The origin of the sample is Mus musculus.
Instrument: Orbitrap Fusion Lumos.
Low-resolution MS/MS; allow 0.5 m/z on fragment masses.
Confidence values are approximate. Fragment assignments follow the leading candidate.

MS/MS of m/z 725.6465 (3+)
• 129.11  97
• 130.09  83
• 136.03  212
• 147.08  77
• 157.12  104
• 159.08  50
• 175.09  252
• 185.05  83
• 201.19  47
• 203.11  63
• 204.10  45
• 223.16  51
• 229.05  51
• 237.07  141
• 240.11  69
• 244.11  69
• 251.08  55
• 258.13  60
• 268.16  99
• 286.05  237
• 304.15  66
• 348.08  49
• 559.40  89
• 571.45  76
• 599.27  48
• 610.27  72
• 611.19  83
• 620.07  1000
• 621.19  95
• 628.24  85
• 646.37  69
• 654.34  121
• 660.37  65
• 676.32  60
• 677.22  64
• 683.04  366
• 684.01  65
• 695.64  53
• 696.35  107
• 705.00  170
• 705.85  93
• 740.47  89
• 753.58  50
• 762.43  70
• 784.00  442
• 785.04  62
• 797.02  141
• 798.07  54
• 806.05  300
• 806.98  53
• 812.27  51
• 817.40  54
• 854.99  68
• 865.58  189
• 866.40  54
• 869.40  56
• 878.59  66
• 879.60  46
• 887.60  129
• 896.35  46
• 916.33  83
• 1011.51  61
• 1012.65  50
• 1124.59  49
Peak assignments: y1 +R 175.09, y5 559.40, y7 +EE 817.40, y10++ +PAR 571.45, y11++ +P 620.07, y15++ 854.99, b2 +DS 203.11, y1-H2O 157.12, y10-NH3 1124.59, y12-H3PO4++ 654.34, y13-H3PO4++ 705.00, y14-H3PO4++ 762.43, y15-H3PO4++ 806.05, b2-H2O 185.05, b13-H3PO4++ 695.64, b3-H2O or y2-H2O 286.05, b17-H3PO4++ or y16-H3PO4++ 887.60, imm(Y) 136.03
Candidates, best first:
1) DSTYSDTS[+79.9663]PPAREEGVVER [98%]
Modified residues: phosphorylation on S8
Monoisotopic mass: 2173.9165 Da
Intensity explained: 44%
Protein: Voltage-gated potassium channel KCNC4 (Kcnc4, Q8R1C0)
Residues: 521-539
Protein's organism: Mus musculus
Precursor neutral mass: 2173.918 Da